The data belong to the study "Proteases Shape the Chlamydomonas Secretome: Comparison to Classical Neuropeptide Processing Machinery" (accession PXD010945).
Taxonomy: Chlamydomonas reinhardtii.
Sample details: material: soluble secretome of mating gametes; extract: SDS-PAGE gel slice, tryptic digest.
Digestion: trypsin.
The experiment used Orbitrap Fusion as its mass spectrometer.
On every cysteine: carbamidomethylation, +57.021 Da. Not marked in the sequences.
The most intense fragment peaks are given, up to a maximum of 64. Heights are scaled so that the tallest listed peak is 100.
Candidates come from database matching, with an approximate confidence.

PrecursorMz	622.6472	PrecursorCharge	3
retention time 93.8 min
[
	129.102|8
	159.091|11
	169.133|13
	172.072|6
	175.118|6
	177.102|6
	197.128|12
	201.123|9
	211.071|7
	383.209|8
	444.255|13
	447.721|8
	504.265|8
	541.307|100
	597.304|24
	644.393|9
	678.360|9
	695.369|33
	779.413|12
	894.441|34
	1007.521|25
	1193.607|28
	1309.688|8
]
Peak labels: y1 at 175.12, y4 at 444.26, y5 at 541.31, y6 at 678.36, y7 at 779.41, y8 at 894.44, y8++ at 447.72, y9 at 1007.52, y9++ at 504.27, y10 at 1193.61, y10++ at 597.30, y12++ at 695.37, internal-PV-CO at 169.13, internal-GN at 172.07, internal-PV at 197.13, internal-PVW at 383.21, Imm-W at 159.09
Sequences that fit: {"TGFGNPVWLDTHPPATR": "99%"}
Modifications: none | Theoretical neutral mass: 1864.9220 Da | Backbone bonds with an ion: 9 of 16 | Protein match: Amidase domain-containing protein (CHLRE_11g467630v5, A0A2K3D7H8) | Taxon: Chlamydomonas reinhardtii | Precursor neutral mass: 1864.920 Da